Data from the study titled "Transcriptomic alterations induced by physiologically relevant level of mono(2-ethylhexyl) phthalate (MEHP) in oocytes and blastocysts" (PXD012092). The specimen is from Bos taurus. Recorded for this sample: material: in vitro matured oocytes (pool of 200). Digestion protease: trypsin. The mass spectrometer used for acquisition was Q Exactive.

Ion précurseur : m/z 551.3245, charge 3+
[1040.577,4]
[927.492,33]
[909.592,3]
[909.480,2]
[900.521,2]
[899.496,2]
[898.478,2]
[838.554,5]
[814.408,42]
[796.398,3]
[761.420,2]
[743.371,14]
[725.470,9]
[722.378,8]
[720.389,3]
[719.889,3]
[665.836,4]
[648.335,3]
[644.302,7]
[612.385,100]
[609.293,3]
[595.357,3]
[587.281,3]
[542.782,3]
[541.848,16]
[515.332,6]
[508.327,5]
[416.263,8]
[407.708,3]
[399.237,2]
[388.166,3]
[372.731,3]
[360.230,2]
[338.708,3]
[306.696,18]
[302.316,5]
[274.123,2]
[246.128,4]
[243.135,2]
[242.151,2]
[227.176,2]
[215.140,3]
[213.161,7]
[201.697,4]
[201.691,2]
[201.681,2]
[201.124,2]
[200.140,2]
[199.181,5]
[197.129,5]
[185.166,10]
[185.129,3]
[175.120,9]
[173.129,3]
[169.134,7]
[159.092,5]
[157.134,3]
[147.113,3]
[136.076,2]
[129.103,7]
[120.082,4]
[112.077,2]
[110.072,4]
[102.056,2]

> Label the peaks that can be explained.
* 175.120 = y1 +R
* 416.263 = y3 +LQ
* 515.332 = y4 +V
* 612.385 = y5 +P
* 306.696 = y5 2+
* 725.470 = y6 +I
* 838.554 = y7 +I
* 909.592 = y8 +A
* 587.281 = b6
* 644.302 = b7 +G
* 743.371 = b8 +V
* 814.408 = b9 +A
* 407.708 = b9 2+
* 927.492 = b10 +I
* 1040.577 = b11 +I
* 399.237 = y3-NH3
* 595.357 = y5-NH3
* 796.398 = b9-H2O
* 909.480 = b10-H2O
* 899.496 = a10
* 157.134 = int(AI-CO)
* 169.134 = int(PV-CO)
* 185.129 = int(AI)
* 185.166 = int(VL-CO)
* 197.129 = int(PV)
* 199.181 = int(II-CO)
* 213.161 = int(VL)
* 227.176 = int(II)
* 242.151 = int(LQ)

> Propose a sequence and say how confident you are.
KGQSADGVAIIPVLQR, secure

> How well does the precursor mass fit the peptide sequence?
Compared with the calculated m/z (551.3212), the error amounts to +6.0 ppm.

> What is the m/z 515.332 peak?
The peak at m/z 515.332 is assigned to y4, which represents the last 4 residues (VLQR), charge 1+.

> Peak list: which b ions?
b6, b7, b8, b9, b10 and b11.